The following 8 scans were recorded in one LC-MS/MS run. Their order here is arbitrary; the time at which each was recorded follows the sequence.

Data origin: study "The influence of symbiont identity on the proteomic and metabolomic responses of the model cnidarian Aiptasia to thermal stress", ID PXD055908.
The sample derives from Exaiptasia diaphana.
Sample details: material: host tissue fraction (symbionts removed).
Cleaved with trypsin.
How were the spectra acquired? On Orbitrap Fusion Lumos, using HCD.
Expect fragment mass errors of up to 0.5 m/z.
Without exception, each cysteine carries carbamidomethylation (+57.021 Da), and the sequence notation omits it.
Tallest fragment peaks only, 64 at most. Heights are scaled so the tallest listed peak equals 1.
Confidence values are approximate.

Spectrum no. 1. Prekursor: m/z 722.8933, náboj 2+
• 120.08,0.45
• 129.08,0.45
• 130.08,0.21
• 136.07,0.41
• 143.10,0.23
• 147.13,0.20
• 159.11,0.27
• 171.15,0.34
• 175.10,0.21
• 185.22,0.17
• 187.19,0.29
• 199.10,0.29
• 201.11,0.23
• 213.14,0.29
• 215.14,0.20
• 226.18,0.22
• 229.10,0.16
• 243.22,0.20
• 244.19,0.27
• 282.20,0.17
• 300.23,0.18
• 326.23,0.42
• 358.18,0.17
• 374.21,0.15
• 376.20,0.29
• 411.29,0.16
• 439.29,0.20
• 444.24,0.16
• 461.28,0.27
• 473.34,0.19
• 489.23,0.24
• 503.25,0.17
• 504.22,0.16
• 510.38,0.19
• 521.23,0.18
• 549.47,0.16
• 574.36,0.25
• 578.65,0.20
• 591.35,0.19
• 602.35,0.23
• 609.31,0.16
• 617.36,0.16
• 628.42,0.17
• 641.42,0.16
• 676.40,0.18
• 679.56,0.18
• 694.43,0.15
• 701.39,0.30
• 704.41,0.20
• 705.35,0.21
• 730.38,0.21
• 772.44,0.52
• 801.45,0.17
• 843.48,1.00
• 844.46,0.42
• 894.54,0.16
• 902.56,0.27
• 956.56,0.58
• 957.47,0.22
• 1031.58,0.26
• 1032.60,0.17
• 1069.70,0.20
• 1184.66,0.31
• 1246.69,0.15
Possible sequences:
1) YPDLIAAVENALR (prob. 0.99)
Fragment annotation:
• 120.08,0.45 ?
• 129.08,0.45 ?
• 130.08,0.21 ?
• 136.07,0.41 ?
• 143.10,0.23 ?
• 147.13,0.20 ?
• 159.11,0.27 ?
• 171.15,0.34 ?
• 175.10,0.21 y1
• 185.22,0.17 ?
• 187.19,0.29 ?
• 199.10,0.29 ?
• 201.11,0.23 ?
• 213.14,0.29 ?
• 215.14,0.20 ?
• 226.18,0.22 ?
• 229.10,0.16 ?
• 243.22,0.20 ?
• 244.19,0.27 ?
• 282.20,0.17 ?
• 300.23,0.18 ?
• 326.23,0.42 ?
• 358.18,0.17 b3-18
• 374.21,0.15 ?
• 376.20,0.29 b3
• 411.29,0.16 ?
• 439.29,0.20 ?
• 444.24,0.16 ?
• 461.28,0.27 a4
• 473.34,0.19 y4
• 489.23,0.24 b4
• 503.25,0.17 ?
• 504.22,0.16 ?
• 510.38,0.19 ?
• 521.23,0.18 ?
• 549.47,0.16 ?
• 574.36,0.25 a5
• 578.65,0.20 ?
• 591.35,0.19 ?
• 602.35,0.23 y5 or b5
• 609.31,0.16 ?
• 617.36,0.16 ?
• 628.42,0.17 ?
• 641.42,0.16 y12^2+
• 676.40,0.18 ?
• 679.56,0.18 ?
• 694.43,0.15 ?
• 701.39,0.30 y6
• 704.41,0.20 ?
• 705.35,0.21 ?
• 730.38,0.21 ?
• 772.44,0.52 y7
• 801.45,0.17 ?
• 843.48,1.00 y8
• 844.46,0.42 y8 iso1
• 894.54,0.16 ?
• 902.56,0.27 ?
• 956.56,0.58 y9
• 957.47,0.22 y9 iso1
• 1031.58,0.26 ?
• 1032.60,0.17 ?
• 1069.70,0.20 y10
• 1184.66,0.31 y11
• 1246.69,0.15 ?
RT (min): 79.6

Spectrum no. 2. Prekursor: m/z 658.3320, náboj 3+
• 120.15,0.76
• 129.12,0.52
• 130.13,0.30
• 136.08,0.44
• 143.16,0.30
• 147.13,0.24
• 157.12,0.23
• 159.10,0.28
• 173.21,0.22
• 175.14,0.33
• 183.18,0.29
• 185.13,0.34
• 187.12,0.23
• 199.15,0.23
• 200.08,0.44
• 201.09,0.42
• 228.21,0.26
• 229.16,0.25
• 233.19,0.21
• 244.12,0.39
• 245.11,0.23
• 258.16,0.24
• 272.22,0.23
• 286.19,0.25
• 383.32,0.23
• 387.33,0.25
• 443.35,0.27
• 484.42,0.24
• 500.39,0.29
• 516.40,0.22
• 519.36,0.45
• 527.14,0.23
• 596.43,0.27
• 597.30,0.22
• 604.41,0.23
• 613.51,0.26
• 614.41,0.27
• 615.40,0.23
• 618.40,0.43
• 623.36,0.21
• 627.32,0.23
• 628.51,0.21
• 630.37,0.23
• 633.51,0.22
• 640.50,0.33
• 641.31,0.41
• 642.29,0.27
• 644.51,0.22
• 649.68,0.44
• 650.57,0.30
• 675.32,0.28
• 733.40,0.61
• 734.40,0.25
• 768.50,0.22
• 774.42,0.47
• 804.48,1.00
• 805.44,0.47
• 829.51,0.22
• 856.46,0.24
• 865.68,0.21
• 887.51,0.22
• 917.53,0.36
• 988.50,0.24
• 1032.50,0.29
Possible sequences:
1) NLTGLDLEEAIADVQSER (prob. 0.99)
Fragment annotation:
• 120.15,0.76 ?
• 129.12,0.52 ?
• 130.13,0.30 ?
• 136.08,0.44 ?
• 143.16,0.30 ?
• 147.13,0.24 ?
• 157.12,0.23 ?
• 159.10,0.28 ?
• 173.21,0.22 ?
• 175.14,0.33 y1
• 183.18,0.29 ?
• 185.13,0.34 ?
• 187.12,0.23 ?
• 199.15,0.23 ?
• 200.08,0.44 a2
• 201.09,0.42 ?
• 228.21,0.26 b2
• 229.16,0.25 ?
• 233.19,0.21 ?
• 244.12,0.39 ?
• 245.11,0.23 ?
• 258.16,0.24 ?
• 272.22,0.23 ?
• 286.19,0.25 y2-18
• 383.32,0.23 ?
• 387.33,0.25 ?
• 443.35,0.27 ?
• 484.42,0.24 b9-18^2+
• 500.39,0.29 ?
• 516.40,0.22 ?
• 519.36,0.45 y4
• 527.14,0.23 ?
• 596.43,0.27 b6-18
• 597.30,0.22 ?
• 604.41,0.23 ?
• 613.51,0.26 ?
• 614.41,0.27 b6
• 615.40,0.23 ?
• 618.40,0.43 y5
• 623.36,0.21 ?
• 627.32,0.23 ?
• 628.51,0.21 ?
• 630.37,0.23 ?
• 633.51,0.22 ?
• 640.50,0.33 ?
• 641.31,0.41 ?
• 642.29,0.27 ?
• 644.51,0.22 ?
• 649.68,0.44 ?
• 650.57,0.30 ?
• 675.32,0.28 ?
• 733.40,0.61 y6
• 734.40,0.25 y6 iso1
• 768.50,0.22 ?
• 774.42,0.47 ?
• 804.48,1.00 y7
• 805.44,0.47 y7 iso1
• 829.51,0.22 ?
• 856.46,0.24 b8
• 865.68,0.21 ?
• 887.51,0.22 ?
• 917.53,0.36 y8
• 988.50,0.24 y9
• 1032.50,0.29 ?
RT (min): 69.2

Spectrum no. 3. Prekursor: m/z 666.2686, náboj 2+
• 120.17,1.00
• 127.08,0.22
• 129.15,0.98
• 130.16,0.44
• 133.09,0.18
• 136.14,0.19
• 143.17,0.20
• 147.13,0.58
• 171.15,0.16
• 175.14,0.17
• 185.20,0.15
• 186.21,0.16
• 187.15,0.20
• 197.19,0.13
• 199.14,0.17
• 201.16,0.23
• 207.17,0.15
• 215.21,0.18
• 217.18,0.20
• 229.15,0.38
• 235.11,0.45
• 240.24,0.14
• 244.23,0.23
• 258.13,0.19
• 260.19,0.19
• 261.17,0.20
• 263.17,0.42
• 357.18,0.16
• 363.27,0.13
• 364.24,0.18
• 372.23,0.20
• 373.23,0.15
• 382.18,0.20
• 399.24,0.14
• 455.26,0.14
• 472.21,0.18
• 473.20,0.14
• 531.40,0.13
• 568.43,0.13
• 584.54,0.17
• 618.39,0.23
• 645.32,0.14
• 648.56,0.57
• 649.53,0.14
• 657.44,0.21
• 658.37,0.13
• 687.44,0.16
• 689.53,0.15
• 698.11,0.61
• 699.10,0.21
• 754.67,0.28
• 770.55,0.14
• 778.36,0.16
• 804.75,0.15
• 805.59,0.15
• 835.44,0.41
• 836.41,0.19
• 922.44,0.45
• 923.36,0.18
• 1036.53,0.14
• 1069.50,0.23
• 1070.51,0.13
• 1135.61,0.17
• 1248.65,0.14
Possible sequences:
1) FDFSGCGGNENK (prob. 0.99)
Fragment annotation:
• 120.17,1.00 ?
• 127.08,0.22 ?
• 129.15,0.98 y1-18
• 130.16,0.44 ?
• 133.09,0.18 ?
• 136.14,0.19 ?
• 143.17,0.20 ?
• 147.13,0.58 y1
• 171.15,0.16 ?
• 175.14,0.17 ?
• 185.20,0.15 ?
• 186.21,0.16 ?
• 187.15,0.20 ?
• 197.19,0.13 ?
• 199.14,0.17 ?
• 201.16,0.23 ?
• 207.17,0.15 ?
• 215.21,0.18 ?
• 217.18,0.20 ?
• 229.15,0.38 ?
• 235.11,0.45 a2
• 240.24,0.14 ?
• 244.23,0.23 y2-17
• 258.13,0.19 ?
• 260.19,0.19 ?
• 261.17,0.20 y2
• 263.17,0.42 b2
• 357.18,0.16 ?
• 363.27,0.13 ?
• 364.24,0.18 ?
• 372.23,0.20 y3-18
• 373.23,0.15 ?
• 382.18,0.20 a3
• 399.24,0.14 ?
• 455.26,0.14 ?
• 472.21,0.18 ?
• 473.20,0.14 ?
• 531.40,0.13 ?
• 568.43,0.13 ?
• 584.54,0.17 ?
• 618.39,0.23 y6
• 645.32,0.14 ?
• 648.56,0.57 ?
• 649.53,0.14 ?
• 657.44,0.21 prec-18^2+
• 658.37,0.13 ?
• 687.44,0.16 ?
• 689.53,0.15 ?
• 698.11,0.61 ?
• 699.10,0.21 ?
• 754.67,0.28 ?
• 770.55,0.14 ?
• 778.36,0.16 y7
• 804.75,0.15 ?
• 805.59,0.15 ?
• 835.44,0.41 y8
• 836.41,0.19 y8 iso1
• 922.44,0.45 y9
• 923.36,0.18 y9 iso1
• 1036.53,0.14 ?
• 1069.50,0.23 y10
• 1070.51,0.13 y10 iso1
• 1135.61,0.17 ?
• 1248.65,0.14 ?
RT (min): 27.4

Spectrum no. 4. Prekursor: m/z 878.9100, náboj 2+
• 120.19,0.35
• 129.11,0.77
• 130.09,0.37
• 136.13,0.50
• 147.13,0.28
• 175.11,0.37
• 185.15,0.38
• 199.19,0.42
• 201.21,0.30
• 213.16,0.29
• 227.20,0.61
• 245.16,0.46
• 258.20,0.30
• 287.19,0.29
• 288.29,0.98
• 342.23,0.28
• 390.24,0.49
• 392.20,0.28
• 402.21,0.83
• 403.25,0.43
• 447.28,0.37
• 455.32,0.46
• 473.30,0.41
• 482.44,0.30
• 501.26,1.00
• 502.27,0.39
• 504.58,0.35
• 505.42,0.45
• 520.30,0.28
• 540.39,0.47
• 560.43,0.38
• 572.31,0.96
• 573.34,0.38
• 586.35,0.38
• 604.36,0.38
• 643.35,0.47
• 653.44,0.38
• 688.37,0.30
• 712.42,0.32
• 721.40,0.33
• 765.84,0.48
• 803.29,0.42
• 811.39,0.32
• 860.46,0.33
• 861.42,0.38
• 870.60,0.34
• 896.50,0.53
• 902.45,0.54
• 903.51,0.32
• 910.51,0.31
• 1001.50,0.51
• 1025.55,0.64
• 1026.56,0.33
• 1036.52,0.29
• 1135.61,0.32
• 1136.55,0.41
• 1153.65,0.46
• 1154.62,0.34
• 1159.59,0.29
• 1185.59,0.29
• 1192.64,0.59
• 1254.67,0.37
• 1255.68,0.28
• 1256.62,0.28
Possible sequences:
1) [-17.0265]-QYDLTQENELHDLR (prob. 0.99)
Fragment annotation:
• 120.19,0.35 ?
• 129.11,0.77 ?
• 130.09,0.37 ?
• 136.13,0.50 imm(Y)
• 147.13,0.28 ?
• 175.11,0.37 y1
• 185.15,0.38 ?
• 199.19,0.42 ?
• 201.21,0.30 ?
• 213.16,0.29 ?
• 227.20,0.61 ?
• 245.16,0.46 ?
• 258.20,0.30 b2-17
• 287.19,0.29 ?
• 288.29,0.98 y2
• 342.23,0.28 ?
• 390.24,0.49 b3
• 392.20,0.28 ?
• 402.21,0.83 ?
• 403.25,0.43 ?
• 447.28,0.37 ?
• 455.32,0.46 ?
• 473.30,0.41 ?
• 482.44,0.30 ?
• 501.26,1.00 ?
• 502.27,0.39 ?
• 504.58,0.35 ?
• 505.42,0.45 ?
• 520.30,0.28 ?
• 540.39,0.47 y4
• 560.43,0.38 ?
• 572.31,0.96 ?
• 573.34,0.38 ?
• 586.35,0.38 b5-18
• 604.36,0.38 b5
• 643.35,0.47 ?
• 653.44,0.38 y5
• 688.37,0.30 ?
• 712.42,0.32 ?
• 721.40,0.33 ?
• 765.84,0.48 ?
• 803.29,0.42 ?
• 811.39,0.32 ?
• 860.46,0.33 ?
• 861.42,0.38 b7
• 870.60,0.34 ?
• 896.50,0.53 y7
• 902.45,0.54 ?
• 903.51,0.32 ?
• 910.51,0.31 ?
• 1001.50,0.51 ?
• 1025.55,0.64 y8
• 1026.56,0.33 y8 iso1
• 1036.52,0.29 ?
• 1135.61,0.32 ?
• 1136.55,0.41 ?
• 1153.65,0.46 y9
• 1154.62,0.34 y9 iso1
• 1159.59,0.29 ?
• 1185.59,0.29 ?
• 1192.64,0.59 ?
• 1254.67,0.37 y10
• 1255.68,0.28 y10 iso1
• 1256.62,0.28 ?
RT (min): 51.9

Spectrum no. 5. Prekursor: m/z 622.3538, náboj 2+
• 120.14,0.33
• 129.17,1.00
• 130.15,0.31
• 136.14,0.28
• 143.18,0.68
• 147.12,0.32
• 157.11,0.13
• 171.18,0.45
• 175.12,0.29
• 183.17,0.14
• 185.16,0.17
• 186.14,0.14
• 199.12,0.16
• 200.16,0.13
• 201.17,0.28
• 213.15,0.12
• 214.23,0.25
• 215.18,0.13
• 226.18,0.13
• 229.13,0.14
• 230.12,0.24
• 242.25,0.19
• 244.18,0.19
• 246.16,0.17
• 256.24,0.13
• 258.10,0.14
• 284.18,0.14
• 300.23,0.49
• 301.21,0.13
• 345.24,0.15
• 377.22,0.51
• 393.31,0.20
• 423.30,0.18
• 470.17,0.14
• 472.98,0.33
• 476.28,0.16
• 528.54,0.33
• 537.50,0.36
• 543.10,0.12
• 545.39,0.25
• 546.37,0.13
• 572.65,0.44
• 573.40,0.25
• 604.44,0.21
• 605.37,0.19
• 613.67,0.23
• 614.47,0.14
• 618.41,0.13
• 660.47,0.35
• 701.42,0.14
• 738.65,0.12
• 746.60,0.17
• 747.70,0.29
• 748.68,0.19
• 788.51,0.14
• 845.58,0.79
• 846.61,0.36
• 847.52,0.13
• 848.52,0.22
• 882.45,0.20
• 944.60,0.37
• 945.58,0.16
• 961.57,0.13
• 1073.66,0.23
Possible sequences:
1) VAEVGKDSIGLR (prob. 0.99)
Fragment annotation:
• 120.14,0.33 ?
• 129.17,1.00 ?
• 130.15,0.31 ?
• 136.14,0.28 ?
• 143.18,0.68 a2
• 147.12,0.32 ?
• 157.11,0.13 y1-18
• 171.18,0.45 b2
• 175.12,0.29 y1
• 183.17,0.14 ?
• 185.16,0.17 ?
• 186.14,0.14 ?
• 199.12,0.16 ?
• 200.16,0.13 ?
• 201.17,0.28 ?
• 213.15,0.12 ?
• 214.23,0.25 ?
• 215.18,0.13 ?
• 226.18,0.13 ?
• 229.13,0.14 ?
• 230.12,0.24 ?
• 242.25,0.19 ?
• 244.18,0.19 ?
• 246.16,0.17 ?
• 256.24,0.13 ?
• 258.10,0.14 ?
• 284.18,0.14 ?
• 300.23,0.49 b3
• 301.21,0.13 ?
• 345.24,0.15 y3
• 377.22,0.51 ?
• 393.31,0.20 ?
• 423.30,0.18 y8^2+
• 470.17,0.14 ?
• 472.98,0.33 y9^2+
• 476.28,0.16 ?
• 528.54,0.33 ?
• 537.50,0.36 y10^2+
• 543.10,0.12 ?
• 545.39,0.25 y5
• 546.37,0.13 ?
• 572.65,0.44 ?
• 573.40,0.25 ?
• 604.44,0.21 ?
• 605.37,0.19 ?
• 613.67,0.23 prec-18^2+
• 614.47,0.14 ?
• 618.41,0.13 ?
• 660.47,0.35 y6
• 701.42,0.14 ?
• 738.65,0.12 ?
• 746.60,0.17 ?
• 747.70,0.29 ?
• 748.68,0.19 ?
• 788.51,0.14 y7
• 845.58,0.79 y8
• 846.61,0.36 y8 iso1
• 847.52,0.13 ?
• 848.52,0.22 ?
• 882.45,0.20 b9-17
• 944.60,0.37 y9
• 945.58,0.16 y9 iso1
• 961.57,0.13 ?
• 1073.66,0.23 y10
RT (min): 24.1

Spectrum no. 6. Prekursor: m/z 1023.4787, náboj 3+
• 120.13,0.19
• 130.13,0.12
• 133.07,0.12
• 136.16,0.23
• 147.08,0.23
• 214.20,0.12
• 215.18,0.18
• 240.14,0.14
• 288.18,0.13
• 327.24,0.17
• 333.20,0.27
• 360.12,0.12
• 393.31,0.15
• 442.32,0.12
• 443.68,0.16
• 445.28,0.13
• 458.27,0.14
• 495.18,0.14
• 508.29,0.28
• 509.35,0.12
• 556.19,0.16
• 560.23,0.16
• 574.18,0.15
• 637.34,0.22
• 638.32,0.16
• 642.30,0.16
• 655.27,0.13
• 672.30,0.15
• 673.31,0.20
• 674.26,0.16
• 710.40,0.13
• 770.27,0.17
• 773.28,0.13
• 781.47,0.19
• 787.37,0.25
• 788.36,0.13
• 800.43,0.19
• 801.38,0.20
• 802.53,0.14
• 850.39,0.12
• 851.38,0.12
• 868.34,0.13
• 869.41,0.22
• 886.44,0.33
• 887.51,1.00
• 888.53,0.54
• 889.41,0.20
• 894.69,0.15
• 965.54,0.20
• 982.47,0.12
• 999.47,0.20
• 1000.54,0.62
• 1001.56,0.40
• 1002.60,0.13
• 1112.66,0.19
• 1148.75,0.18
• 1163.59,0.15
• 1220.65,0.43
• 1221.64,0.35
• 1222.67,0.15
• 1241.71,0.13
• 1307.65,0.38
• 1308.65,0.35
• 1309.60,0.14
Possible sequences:
1) LTDDEVNVLFGTVDDQSGYISYEDFVK (prob. 0.99)
Fragment annotation:
• 120.13,0.19 imm(F)
• 130.13,0.12 y1-17
• 133.07,0.12 ?
• 136.16,0.23 imm(Y)
• 147.08,0.23 y1
• 214.20,0.12 ?
• 215.18,0.18 b2
• 240.14,0.14 ?
• 288.18,0.13 ?
• 327.24,0.17 ?
• 333.20,0.27 ?
• 360.12,0.12 ?
• 393.31,0.15 y3
• 442.32,0.12 ?
• 443.68,0.16 ?
• 445.28,0.13 b4
• 458.27,0.14 ?
• 495.18,0.14 ?
• 508.29,0.28 y4
• 509.35,0.12 y4 iso1
• 556.19,0.16 ?
• 560.23,0.16 ?
• 574.18,0.15 b5
• 637.34,0.22 y5
• 638.32,0.16 ?
• 642.30,0.16 ?
• 655.27,0.13 b6-18
• 672.30,0.15 ?
• 673.31,0.20 b6
• 674.26,0.16 ?
• 710.40,0.13 ?
• 770.27,0.17 ?
• 773.28,0.13 ?
• 781.47,0.19 ?
• 787.37,0.25 b7
• 788.36,0.13 b7 iso1
• 800.43,0.19 y6
• 801.38,0.20 ?
• 802.53,0.14 ?
• 850.39,0.12 ?
• 851.38,0.12 ?
• 868.34,0.13 b8-18
• 869.41,0.22 b8-17 or y7-18
• 886.44,0.33 b8
• 887.51,1.00 y7
• 888.53,0.54 y7 iso1
• 889.41,0.20 ?
• 894.69,0.15 ?
• 965.54,0.20 ?
• 982.47,0.12 b9-17 or y8-18
• 999.47,0.20 b9
• 1000.54,0.62 y8
• 1001.56,0.40 y8 iso1
• 1002.60,0.13 ?
• 1112.66,0.19 ?
• 1148.75,0.18 ?
• 1163.59,0.15 y9
• 1220.65,0.43 y10
• 1221.64,0.35 y10 iso1
• 1222.67,0.15 ?
• 1241.71,0.13 ?
• 1307.65,0.38 y11
• 1308.65,0.35 y11 iso1
• 1309.60,0.14 ?
RT (min): 82.9

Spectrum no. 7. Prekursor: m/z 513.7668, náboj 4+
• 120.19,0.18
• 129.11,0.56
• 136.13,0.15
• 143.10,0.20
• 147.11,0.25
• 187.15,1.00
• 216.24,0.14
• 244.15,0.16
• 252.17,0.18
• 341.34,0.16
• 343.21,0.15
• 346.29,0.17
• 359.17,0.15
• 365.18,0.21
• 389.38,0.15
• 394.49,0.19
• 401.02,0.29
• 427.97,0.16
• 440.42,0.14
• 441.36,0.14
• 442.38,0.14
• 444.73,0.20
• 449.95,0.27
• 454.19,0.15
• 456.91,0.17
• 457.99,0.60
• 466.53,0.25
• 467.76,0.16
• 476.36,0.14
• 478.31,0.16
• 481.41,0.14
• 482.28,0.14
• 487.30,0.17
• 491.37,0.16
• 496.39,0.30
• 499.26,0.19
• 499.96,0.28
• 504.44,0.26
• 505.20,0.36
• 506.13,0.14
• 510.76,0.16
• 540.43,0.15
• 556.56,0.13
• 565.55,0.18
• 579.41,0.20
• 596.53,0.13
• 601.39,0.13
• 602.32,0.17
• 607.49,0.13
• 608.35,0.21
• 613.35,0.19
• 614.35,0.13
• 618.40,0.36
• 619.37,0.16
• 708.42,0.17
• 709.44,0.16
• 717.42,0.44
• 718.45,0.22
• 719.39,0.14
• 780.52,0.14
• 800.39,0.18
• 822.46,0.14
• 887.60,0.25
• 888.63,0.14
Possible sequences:
1) TINHLENTNQGLVNDKNK (prob. 0.99)
Fragment annotation:
• 120.19,0.18 ?
• 129.11,0.56 y1-18
• 136.13,0.15 ?
• 143.10,0.20 ?
• 147.11,0.25 y1
• 187.15,1.00 a2
• 216.24,0.14 ?
• 244.15,0.16 ?
• 252.17,0.18 ?
• 341.34,0.16 ?
• 343.21,0.15 ?
• 346.29,0.17 ?
• 359.17,0.15 ?
• 365.18,0.21 ?
• 389.38,0.15 y3
• 394.49,0.19 ?
• 401.02,0.29 ?
• 427.97,0.16 ?
• 440.42,0.14 ?
• 441.36,0.14 ?
• 442.38,0.14 ?
• 444.73,0.20 ?
• 449.95,0.27 ?
• 454.19,0.15 ?
• 456.91,0.17 ?
• 457.99,0.60 ?
• 466.53,0.25 ?
• 467.76,0.16 ?
• 476.36,0.14 ?
• 478.31,0.16 ?
• 481.41,0.14 ?
• 482.28,0.14 ?
• 487.30,0.17 y4-17
• 491.37,0.16 ?
• 496.39,0.30 ?
• 499.26,0.19 ?
• 499.96,0.28 ?
• 504.44,0.26 y4
• 505.20,0.36 ?
• 506.13,0.14 ?
• 510.76,0.16 ?
• 540.43,0.15 ?
• 556.56,0.13 ?
• 565.55,0.18 y10^2+
• 579.41,0.20 b5
• 596.53,0.13 ?
• 601.39,0.13 y5-17
• 602.32,0.17 ?
• 607.49,0.13 ?
• 608.35,0.21 ?
• 613.35,0.19 ?
• 614.35,0.13 ?
• 618.40,0.36 y5
• 619.37,0.16 y5 iso1
• 708.42,0.17 b6
• 709.44,0.16 ?
• 717.42,0.44 y6
• 718.45,0.22 y6 iso1
• 719.39,0.14 ?
• 780.52,0.14 ?
• 800.39,0.18 ?
• 822.46,0.14 b7
• 887.60,0.25 y8
• 888.63,0.14 y8 iso1
RT (min): 17.7

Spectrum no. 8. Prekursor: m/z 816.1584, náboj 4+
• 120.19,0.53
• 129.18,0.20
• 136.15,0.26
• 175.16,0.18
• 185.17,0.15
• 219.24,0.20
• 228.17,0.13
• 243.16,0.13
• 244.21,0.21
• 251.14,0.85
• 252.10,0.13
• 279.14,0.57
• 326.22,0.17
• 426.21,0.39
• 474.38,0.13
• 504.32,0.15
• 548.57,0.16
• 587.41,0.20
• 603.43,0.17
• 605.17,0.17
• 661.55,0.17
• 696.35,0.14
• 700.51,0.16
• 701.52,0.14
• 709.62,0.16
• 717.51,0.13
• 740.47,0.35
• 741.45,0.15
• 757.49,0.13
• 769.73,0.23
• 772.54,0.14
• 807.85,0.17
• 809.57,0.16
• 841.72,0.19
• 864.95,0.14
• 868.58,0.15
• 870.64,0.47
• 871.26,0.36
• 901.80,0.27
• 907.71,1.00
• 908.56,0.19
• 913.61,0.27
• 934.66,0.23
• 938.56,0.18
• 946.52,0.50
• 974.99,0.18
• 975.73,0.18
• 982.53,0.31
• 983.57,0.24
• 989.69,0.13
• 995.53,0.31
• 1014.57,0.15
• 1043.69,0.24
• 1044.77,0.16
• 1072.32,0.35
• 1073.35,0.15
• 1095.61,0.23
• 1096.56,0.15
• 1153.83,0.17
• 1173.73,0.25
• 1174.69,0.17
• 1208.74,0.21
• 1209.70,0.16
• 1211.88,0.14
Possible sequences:
1) DYFVQSTDYGHDLNTAIILLNKHEAVER (prob. 0.99)
Fragment annotation:
• 120.19,0.53 imm(F)
• 129.18,0.20 ?
• 136.15,0.26 imm(Y)
• 175.16,0.18 y1
• 185.17,0.15 ?
• 219.24,0.20 ?
• 228.17,0.13 ?
• 243.16,0.13 ?
• 244.21,0.21 ?
• 251.14,0.85 a2
• 252.10,0.13 ?
• 279.14,0.57 b2
• 326.22,0.17 ?
• 426.21,0.39 b3
• 474.38,0.13 y4
• 504.32,0.15 ?
• 548.57,0.16 y9^2+
• 587.41,0.20 ?
• 603.43,0.17 y5
• 605.17,0.17 ?
• 661.55,0.17 y11^2+
• 696.35,0.14 y18^3+
• 700.51,0.16 ?
• 701.52,0.14 ?
• 709.62,0.16 ?
• 717.51,0.13 ?
• 740.47,0.35 y6
• 741.45,0.15 y6 iso1
• 757.49,0.13 ?
• 769.73,0.23 y20^3+
• 772.54,0.14 ?
• 807.85,0.17 ?
• 809.57,0.16 ?
• 841.72,0.19 y22^3+ or b22^3+
• 864.95,0.14 ?
• 868.58,0.15 y7
• 870.64,0.47 ?
• 871.26,0.36 ?
• 901.80,0.27 ?
• 907.71,1.00 ?
• 908.56,0.19 ?
• 913.61,0.27 ?
• 934.66,0.23 ?
• 938.56,0.18 ?
• 946.52,0.50 y25^3+
• 974.99,0.18 y17^2+
• 975.73,0.18 ?
• 982.53,0.31 y8
• 983.57,0.24 y8 iso1
• 989.69,0.13 ?
• 995.53,0.31 y26^3+
• 1014.57,0.15 ?
• 1043.69,0.24 y18^2+
• 1044.77,0.16 ?
• 1072.32,0.35 y19^2+
• 1073.35,0.15 ?
• 1095.61,0.23 y9
• 1096.56,0.15 y9 iso1
• 1153.83,0.17 y20^2+
• 1173.73,0.25 ?
• 1174.69,0.17 ?
• 1208.74,0.21 y10
• 1209.70,0.16 y10 iso1
• 1211.88,0.14 ?
RT (min): 63.2